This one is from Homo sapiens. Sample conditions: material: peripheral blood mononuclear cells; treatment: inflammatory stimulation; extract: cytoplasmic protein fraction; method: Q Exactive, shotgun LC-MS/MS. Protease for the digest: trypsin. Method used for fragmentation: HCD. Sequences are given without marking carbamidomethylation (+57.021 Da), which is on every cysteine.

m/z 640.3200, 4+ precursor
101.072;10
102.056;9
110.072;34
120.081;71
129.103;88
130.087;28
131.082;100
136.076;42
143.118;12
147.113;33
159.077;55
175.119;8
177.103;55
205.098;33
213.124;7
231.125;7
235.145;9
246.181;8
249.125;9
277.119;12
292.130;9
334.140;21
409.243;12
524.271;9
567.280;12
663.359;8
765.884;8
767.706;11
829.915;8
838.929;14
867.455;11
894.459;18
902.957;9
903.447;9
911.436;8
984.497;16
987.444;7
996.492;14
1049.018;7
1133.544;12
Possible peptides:
* SAVGFEYQGKTEKHESQKDYVK (prob. 99%)
PTMs: none
Chemical formula: C113H172N30O38
Monoisotopic mass: 2557.2449 Da
Error: +2.3 ppm
Intensity explained: 90%
Bonds covered: 13 of 21
From protein: Src substrate cortactin (CTTN, Q14247)
Order taken from the database: S1-A2, G4-F5, G9-K13, S16-K18
Peak annotations:
y1 +K: 147.113
y2 +V: 246.181
y3 +Y: 409.243
y4 +D: 524.271
y7 +SQK: 867.455
y8 +E: 996.492
y9 +H: 1133.544
y9++: 567.280
y14++: 838.929
y15++ +Q: 902.957
y16++ +Y: 984.497
y17++ +E: 1049.018
y19+++ +GF: 767.706
b2 +SA: 159.077
y1-H2O: 129.103
y1-NH3: 130.087
y14-H2O++: 829.915
y15-NH3++: 894.459
a2: 131.082
int GF-CO: 177.103
int GF: 205.098
int FE-CO: 249.125
int FE: 277.119
int YQ: 292.130
int GFE: 334.140
imm. Q: 101.072
imm. E: 102.056
imm. H: 110.072
imm. F: 120.081
imm. Y: 136.076